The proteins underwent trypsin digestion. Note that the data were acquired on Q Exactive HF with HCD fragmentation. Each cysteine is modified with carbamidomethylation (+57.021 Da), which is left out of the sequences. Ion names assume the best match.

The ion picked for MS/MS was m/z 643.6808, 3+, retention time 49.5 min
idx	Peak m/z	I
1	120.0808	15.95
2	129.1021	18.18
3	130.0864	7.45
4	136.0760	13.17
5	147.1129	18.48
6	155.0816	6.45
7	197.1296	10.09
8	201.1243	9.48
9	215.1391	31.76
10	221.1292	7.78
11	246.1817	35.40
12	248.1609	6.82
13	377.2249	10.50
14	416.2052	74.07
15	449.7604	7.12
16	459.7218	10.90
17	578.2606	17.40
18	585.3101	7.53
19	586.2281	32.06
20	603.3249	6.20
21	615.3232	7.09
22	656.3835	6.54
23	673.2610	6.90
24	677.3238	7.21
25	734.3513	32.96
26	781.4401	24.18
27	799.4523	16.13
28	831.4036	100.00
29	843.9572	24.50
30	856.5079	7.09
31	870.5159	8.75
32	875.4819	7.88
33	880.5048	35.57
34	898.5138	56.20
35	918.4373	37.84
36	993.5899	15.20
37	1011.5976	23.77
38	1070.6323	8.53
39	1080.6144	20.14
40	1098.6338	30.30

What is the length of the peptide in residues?
Number of residues: 18.

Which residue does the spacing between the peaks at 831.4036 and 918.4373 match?
The gap is 87.0337, which matches serine (S), residue mass 87.0320.

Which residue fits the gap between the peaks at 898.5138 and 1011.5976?
Gap 113.0838: leucine or isoleucine (L/I), residue mass 113.0841.

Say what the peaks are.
[(831.4036, "y8"), (416.2052, "y8^2"), (898.5138, "b8"), (918.4373, "y9"), (880.5048, "b8-H2O"), (246.1817, "y2"), (734.3513, "y7"), (586.2281, "int(PGVCGD)"), (215.1391, "a2"), (1098.6338, "b10"), (843.9572, "y16^2"), (781.4401, "b7-H2O"), (1011.5976, "b9"), (1080.6144, "b10-H2O"), (147.1129, "y1"), (129.1021, "y1-H2O"), (578.2606, "y5"), (799.4523, "b7"), (120.0808, "immonium F"), (993.5899, "b9-H2O"), (459.7218, "y9^2"), (197.1296, "int(PV)"), (201.1243, "int(LS)"), (870.5159, "a8"), (1070.6323, "a10"), (585.3101, "b5-H2O"), (130.0864, "y1-NH3"), (677.3238, "y6"), (449.7604, "b8^2"), (155.0816, "int(PG)"), (603.3249, "b5")]

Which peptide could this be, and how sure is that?
ELGFRPVVLSPGVCGDVK
Est. probability: 99%

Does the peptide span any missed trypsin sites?
None present.

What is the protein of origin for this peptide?
Glycerate kinase (glyctk, A0A2U9BF46), residues 330 to 347 (not unique: other genes encoding it, 1).

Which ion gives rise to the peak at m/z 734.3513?
Ion y7 is the peak at m/z 734.3513: the last 7 residues (GVCGDVK), charge 1+.